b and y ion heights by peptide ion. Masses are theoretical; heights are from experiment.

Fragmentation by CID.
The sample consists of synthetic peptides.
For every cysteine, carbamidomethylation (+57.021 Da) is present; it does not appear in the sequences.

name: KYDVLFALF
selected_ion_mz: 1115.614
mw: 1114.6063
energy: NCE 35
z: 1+
MZ: [950.535, 837.451, 766.413, 619.345, 709.428, 407.193, 506.261, 610.360]
abundance: [100, 35, 18, 8, 3, 2, 2, 1]
ion: ["b8", "b7", "b6", "b5", "y6", "b3", "b4", "y5"]

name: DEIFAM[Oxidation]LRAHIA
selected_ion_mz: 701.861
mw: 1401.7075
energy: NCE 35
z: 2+
MZ: [657.337, 600.795, 680.420, 644.348, 898.493, 567.336, 579.826, 1045.561, 827.456, 245.077, 992.487, 358.161, 523.284, 1063.524, 1200.583, 836.386, 411.235, 505.229, 723.302, 340.198, 449.750, 496.747, 576.266, 340.714, 414.231, 532.266]
abundance: [100, 98, 27, 19, 11, 10, 10, 9, 8, 7, 7, 6, 6, 6, 6, 4, 3, 3, 3, 2, 2, 2, 2, 1, 1, 1]
ion: ["b11++", "b10++", "y6", "y11++", "y8", "y5", "y10++", "y9", "y7", "b2", "b8", "b3", "y9++", "b9", "b10", "b7", "y4", "b4", "b6", "y3", "y8++", "b8++", "b5", "y6++", "y7++", "b9++"]

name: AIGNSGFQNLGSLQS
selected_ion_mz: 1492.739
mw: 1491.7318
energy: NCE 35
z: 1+
MZ: [1387.696, 1308.618, 1259.638, 1002.500, 1146.554, 889.416, 1137.553, 846.432, 718.373, 1059.522, 775.373, 1050.521, 647.315, 1251.596, 1421.702, 604.330, 993.500]
abundance: [100, 61, 55, 47, 24, 16, 14, 11, 10, 10, 9, 9, 5, 5, 4, 3, 3]
ion: ["b14", "y13", "b13", "b10", "b12", "b9", "y11", "y8", "y7", "b11", "b8", "y10", "b7", "y12", "y14", "y6", "y9"]

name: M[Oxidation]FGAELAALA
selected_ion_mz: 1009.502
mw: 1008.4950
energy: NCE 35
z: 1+
MZ: [920.455, 807.371, 736.333, 665.296, 552.212, 715.398]
abundance: [100, 38, 13, 4, 2, 1]
ion: ["b9", "b8", "b7", "b6", "b5", "y8"]

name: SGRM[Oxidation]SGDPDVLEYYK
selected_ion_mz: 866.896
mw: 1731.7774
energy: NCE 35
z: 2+
MZ: [1026.514, 707.278, 643.301, 814.435, 919.357, 1260.552, 793.843, 473.239, 1423.616, 630.780, 1131.510, 602.282, 712.312, 715.366, 1018.426, 1586.679, 310.176, 566.259, 794.869, 823.380, 509.717, 571.274, 716.819, 804.331, 1141.541, 301.162, 1198.563, 1285.595]
abundance: [100, 76, 33, 22, 14, 12, 9, 8, 8, 7, 7, 5, 5, 5, 5, 5, 4, 3, 3, 3, 2, 2, 2, 2, 2, 1, 1, 1]
ion: ["y8", "b7", "y11++", "y6", "b9", "b12", "b14++", "y3", "b13", "b12++", "b11", "y4", "b13++", "y5", "b10", "b14", "y2", "b11++", "y13++", "y14++", "b10++", "y9++", "y12++", "b8", "y9", "b3", "y10", "y11"]

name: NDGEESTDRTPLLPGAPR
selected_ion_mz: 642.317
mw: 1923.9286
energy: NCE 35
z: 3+
MZ: [497.283, 714.834, 848.290, 755.405, 820.504, 658.292, 690.883, 249.145, 553.223, 610.367, 410.756, 400.230, 1105.439, 545.184, 596.844, 632.216, 416.141, 539.330, 1428.660, 230.077, 305.687, 723.451, 819.926, 461.279, 502.699, 601.750, 763.360, 827.389, 1004.392, 287.099, 875.916, 1315.576]
abundance: [100, 75, 34, 25, 22, 16, 16, 15, 11, 11, 9, 8, 7, 6, 6, 6, 5, 5, 5, 4, 3, 3, 3, 2, 2, 2, 2, 2, 2, 1, 1, 1]
ion: ["y5", "b13++", "b8", "y14++", "y8", "b12++", "y13++", "y5++", "b10++", "y6", "y8++", "y4", "b10", "b5", "y11++", "b6", "b4", "y10++", "b13", "b2", "y6++", "y7", "y15++", "y9++", "b9++", "b11++", "b14++", "b16++", "b9", "b3", "b17++", "b12"]

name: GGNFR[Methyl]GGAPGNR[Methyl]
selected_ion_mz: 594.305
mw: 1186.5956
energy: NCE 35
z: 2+
MZ: [585.310, 642.332, 731.358, 999.476, 457.252, 565.794, 528.289, 546.278, 189.135, 480.262, 537.284, 229.093, 366.183, 885.433, 376.162, 660.321, 406.728, 500.241]
abundance: [100, 22, 17, 12, 10, 10, 6, 5, 4, 4, 4, 3, 3, 3, 2, 2, 1, 1]
ion: ["y6", "y7", "b8", "b11", "y4", "y11++", "y5", "b5", "y1", "y9++", "y10++", "b3", "b8++", "b10", "b4", "b7", "y8++", "b11++"]